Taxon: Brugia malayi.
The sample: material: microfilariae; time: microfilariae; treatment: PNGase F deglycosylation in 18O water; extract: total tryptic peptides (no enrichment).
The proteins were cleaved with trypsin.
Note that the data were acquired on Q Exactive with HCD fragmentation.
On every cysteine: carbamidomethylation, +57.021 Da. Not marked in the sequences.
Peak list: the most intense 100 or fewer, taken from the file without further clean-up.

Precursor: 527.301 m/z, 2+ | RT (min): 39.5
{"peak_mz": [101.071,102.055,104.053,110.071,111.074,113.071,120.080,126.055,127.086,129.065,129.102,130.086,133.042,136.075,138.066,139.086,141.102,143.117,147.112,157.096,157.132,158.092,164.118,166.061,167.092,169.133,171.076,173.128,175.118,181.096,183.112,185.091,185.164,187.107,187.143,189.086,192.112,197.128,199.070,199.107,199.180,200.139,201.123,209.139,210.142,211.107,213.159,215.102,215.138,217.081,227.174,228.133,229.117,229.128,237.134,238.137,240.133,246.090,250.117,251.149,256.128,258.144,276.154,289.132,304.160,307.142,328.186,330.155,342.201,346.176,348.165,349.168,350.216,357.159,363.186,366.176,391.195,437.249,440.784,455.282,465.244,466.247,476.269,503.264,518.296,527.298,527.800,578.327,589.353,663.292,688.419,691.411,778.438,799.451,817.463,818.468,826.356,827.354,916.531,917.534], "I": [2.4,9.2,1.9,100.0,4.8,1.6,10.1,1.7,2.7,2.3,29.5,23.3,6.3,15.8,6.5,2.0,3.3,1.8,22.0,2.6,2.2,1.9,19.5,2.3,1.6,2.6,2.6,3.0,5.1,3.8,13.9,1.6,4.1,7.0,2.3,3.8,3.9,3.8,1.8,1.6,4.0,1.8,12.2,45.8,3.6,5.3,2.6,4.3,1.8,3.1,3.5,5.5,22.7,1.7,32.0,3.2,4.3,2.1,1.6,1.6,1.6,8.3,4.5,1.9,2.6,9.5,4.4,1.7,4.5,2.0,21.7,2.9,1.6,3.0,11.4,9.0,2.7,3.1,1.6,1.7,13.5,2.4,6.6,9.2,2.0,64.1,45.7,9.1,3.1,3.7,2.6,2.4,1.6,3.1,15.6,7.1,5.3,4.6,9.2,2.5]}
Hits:
* HVEVILSEK | 0.99
Explained intensity: 76%
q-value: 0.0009
Protein's organism: Brugia malayi
Cleavage: one end was not made by the enzyme
Order taken from the database: none
Annotation:
110.071 → imm. H
527.298 → parent^2
209.139 → a2
527.800 → parent^2+i
237.134 → b2
129.102 → y1-H2O
130.086 → y1-NH3
229.117 → internal-VE
147.112 → y1
348.165 → b3-H2O
817.463 → y7
183.112 → internal-LS-H2O
465.244 → b4
201.123 → internal-LS
363.186 → y3
916.531 → y8
102.055 → imm. E
578.327 → b5
366.176 → b3
258.144 → y2-H2O
818.468 → y7+i
476.269 → y4
211.107 → internal-VE-H2O
111.074 → imm. H+i
276.154 → y2
342.201 → internal-EVI
328.186 → internal-VEV
185.164 → internal-VI-CO
199.180 → internal-IL-CO
189.086 → internal-SE-CO
210.142 → a2+i
227.174 → internal-IL
238.137 → b2+i
589.353 → y5
437.249 → a4
799.451 → y7-H2O
217.081 → internal-SE
173.128 → internal-LS-CO
349.168 → b3-H2O+i
688.419 → y6
213.159 → internal-VI
917.534 → y8+i
691.411 → b6
466.247 → b4+i
518.296 → parent-H2O^2
199.070 → internal-SE-H2O
455.282 → internal-EVIL
778.438 → b7